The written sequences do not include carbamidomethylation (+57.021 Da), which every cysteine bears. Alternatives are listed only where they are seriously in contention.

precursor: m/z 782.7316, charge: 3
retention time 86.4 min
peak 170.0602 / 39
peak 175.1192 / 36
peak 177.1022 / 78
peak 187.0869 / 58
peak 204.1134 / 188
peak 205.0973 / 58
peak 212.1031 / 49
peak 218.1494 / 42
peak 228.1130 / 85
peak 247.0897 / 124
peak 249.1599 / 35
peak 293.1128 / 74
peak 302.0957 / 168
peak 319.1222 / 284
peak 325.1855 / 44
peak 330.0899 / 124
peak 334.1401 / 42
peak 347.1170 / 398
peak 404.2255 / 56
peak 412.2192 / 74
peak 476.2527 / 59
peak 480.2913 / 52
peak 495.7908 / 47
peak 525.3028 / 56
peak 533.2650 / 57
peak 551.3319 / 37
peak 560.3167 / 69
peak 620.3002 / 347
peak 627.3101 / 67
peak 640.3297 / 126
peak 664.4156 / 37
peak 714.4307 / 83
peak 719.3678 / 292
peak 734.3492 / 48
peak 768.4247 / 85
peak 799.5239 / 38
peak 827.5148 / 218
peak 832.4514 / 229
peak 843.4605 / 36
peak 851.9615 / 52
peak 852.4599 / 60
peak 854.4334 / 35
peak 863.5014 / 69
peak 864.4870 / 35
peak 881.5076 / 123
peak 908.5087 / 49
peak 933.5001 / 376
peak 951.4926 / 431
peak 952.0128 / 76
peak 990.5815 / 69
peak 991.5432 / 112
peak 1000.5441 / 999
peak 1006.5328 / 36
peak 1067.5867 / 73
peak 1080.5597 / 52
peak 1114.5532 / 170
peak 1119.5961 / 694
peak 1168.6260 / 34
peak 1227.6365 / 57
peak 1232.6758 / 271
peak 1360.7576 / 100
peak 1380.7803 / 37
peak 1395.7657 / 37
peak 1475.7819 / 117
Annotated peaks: y1 175.1192; y3 404.2255; y4 533.2650; y5 620.3002; y6 719.3678; y7 832.4514; y8 933.5001; y11 1360.7576; y12 1475.7819; y14^2+ 851.9615; y15^2+ 908.5087; y16^2+ 952.0128; y17^2+ 1000.5441; y18^2+ 1080.5597; b2 347.1170; y17-H2O^2+ 991.5432; a2 319.1222; internal PSLN 412.2192; internal PSLNL 525.3028; internal PSLNLD 640.3297; y14^2+ 13C 852.4599
Top candidate: WCPSLNLDKLWTLVSEQTR [0.99]
Elemental formula: C105H164N28O31S
Precursor mass error: -4.6 ppm
Explained intensity: 48%
Bond coverage: 14 of 18
Taxon: Nasonia vitripennis
Precursor neutral mass: 2345.173 Da
Residues the ladder does not order: N6-L7, K9-W11, Q17-T18
Apparently also in the isolation window: YIRLPAIYEIYPNLFFDAK (3+), giving y2 218.1494; y5 627.3101; b6 714.4307; b7 827.5148; y8 951.4926; b8 990.5815; y9 1114.5532; y10 1227.6365; b11 1395.7657

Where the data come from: Taxon: Nasonia vitripennis. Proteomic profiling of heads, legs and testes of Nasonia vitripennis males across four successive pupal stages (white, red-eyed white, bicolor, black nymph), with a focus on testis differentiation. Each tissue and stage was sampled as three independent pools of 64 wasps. Digestion protease: trypsin. MS/MS acquired on Q Exactive HF.